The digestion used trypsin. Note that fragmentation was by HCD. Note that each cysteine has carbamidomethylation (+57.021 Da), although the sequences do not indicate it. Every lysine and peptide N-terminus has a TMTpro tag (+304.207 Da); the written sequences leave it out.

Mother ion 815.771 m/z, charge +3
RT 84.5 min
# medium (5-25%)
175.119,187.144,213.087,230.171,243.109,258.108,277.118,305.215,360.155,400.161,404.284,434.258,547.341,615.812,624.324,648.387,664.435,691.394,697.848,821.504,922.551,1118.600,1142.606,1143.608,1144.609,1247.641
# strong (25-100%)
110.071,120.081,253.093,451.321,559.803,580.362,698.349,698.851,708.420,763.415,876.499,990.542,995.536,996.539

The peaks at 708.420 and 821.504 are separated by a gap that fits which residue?
The spacing comes out at 113.084. That corresponds to leucine or isoleucine (L/I), residue mass 113.084.

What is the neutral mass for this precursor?
It comes to 2444.291 Da, via (m/z − 1.00728) × 3.

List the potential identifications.
1. ELTDLNQEFETLQEK, probability 0.99

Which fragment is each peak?
120.08 -> imm(F), 243.11 -> int. NQ, 258.11 -> int. QE, 277.12 -> int. EF, 305.22 -> cleaved tag, 434.26 -> b1, 451.32 -> y1, 547.34 -> b2, 580.36 -> y2, 648.39 -> b3, 691.39 -> y3-NH3, 708.42 -> y3, 763.42 -> b4, 821.50 -> y4, 876.50 -> b5, 922.55 -> y5, 990.54 -> b6, 1118.60 -> b7, 1247.64 -> b8

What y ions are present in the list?
y1, y2, y3, y4 and y5.

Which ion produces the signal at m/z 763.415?
The m/z 763.415 peak is b4, meaning the first 4 residues (ELTD), charge 1+.

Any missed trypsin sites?
No, none.

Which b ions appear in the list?
b1, b2, b3, b4, b5, b6, b7 and b8.